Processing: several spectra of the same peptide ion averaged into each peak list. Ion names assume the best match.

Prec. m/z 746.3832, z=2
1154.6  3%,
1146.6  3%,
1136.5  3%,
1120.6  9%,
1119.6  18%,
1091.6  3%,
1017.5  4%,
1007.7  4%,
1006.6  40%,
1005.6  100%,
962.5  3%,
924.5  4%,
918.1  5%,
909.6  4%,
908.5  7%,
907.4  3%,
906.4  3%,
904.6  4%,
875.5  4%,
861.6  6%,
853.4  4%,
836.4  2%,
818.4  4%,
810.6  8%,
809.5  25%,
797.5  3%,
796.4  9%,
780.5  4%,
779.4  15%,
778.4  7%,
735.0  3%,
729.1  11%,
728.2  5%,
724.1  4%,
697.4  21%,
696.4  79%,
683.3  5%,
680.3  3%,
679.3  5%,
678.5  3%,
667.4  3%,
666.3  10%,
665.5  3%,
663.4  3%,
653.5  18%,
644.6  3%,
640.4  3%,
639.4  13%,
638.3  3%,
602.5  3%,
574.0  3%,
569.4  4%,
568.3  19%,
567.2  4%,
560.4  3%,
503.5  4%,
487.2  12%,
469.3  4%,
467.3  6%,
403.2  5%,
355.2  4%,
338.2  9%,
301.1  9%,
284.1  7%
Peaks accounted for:
- y2, 338.2
- b3-H2O, 355.2
- y3, 467.3
- b4-H2O, 469.3
- b4, 487.2
- y10^2, 560.4
- b5-NH3, 567.2
- y4, 568.3
- y4 isotope, 569.4
- y5, 639.4
- y5 isotope, 640.4
- y11^2, 653.5
- b6-NH3, 666.3
- b6-NH3 isotope, 667.4
- y6-NH3, 679.3
- y6-NH3 isotope, 680.3
- b6, 683.3
- y6, 696.4
- y6 isotope, 697.4
- b7-H2O, 778.4
- b7-NH3, 779.4
- b7-NH3 isotope, 780.5
- b7, 796.4
- b7 isotope, 797.5
- y7, 809.5
- y7 isotope, 810.6
- b8-NH3, 836.4
- b8, 853.4
- b9-NH3, 907.4
- y8, 908.5
- y8 isotope, 909.6
- b9, 924.5
- y9, 1005.6
- y9 isotope, 1006.6
- y10, 1119.6
- y10 isotope, 1120.6
- b11-H2O, 1136.5
- b11, 1154.6
ID: VSWNPVLGATEYR
Conf.: 99%
Not ruled out: none
Explained intensity: 82%
Order not fixed by the main ion series: V1-S2, Y12-R13

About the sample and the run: The sample is from Rattus norvegicus. The fragmentation method was CID. Expect fragment mass errors of up to 0.5 m/z.